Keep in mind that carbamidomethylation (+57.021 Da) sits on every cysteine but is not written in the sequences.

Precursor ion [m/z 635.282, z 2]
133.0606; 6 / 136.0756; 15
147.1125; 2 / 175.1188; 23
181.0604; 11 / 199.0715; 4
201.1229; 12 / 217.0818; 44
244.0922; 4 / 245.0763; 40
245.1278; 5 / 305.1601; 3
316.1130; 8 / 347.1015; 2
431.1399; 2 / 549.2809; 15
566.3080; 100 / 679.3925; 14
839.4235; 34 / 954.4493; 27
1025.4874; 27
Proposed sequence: N(deam)Q(deam)ADCIPFFR
Match confidence: 99%
PTMs: deamidation on N1 and deamidation on Q2 | Chemical formula: C56H80N14O18S | Calculated monoisotopic mass: 1268.5496 Da | Explained intensity: 87% | Cleavages seen: 6 of 9 | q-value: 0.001 | Stretches of unproven order: N1-Q2, P7-F9
Annotated peaks: y1 at 175.1188; a2 at 217.0818; b2 at 245.0763; internal PF at 245.1278; y2-NH3 at 305.1601; b3 at 316.1130; internal ADC at 347.1015; b4 at 431.1399; y4-NH3 at 549.2809; y4 at 566.3080; y5 at 679.3925; y6 at 839.4235; y7 at 954.4493; y8 at 1025.4874

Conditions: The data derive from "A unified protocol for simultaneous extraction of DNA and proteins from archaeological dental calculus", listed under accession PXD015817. The biological source of the sample is Homo sapiens. Recorded for this sample: material: archaeological dental calculus. Enzymatic digestion was performed using trypsin. These spectra were measured on Q Exactive.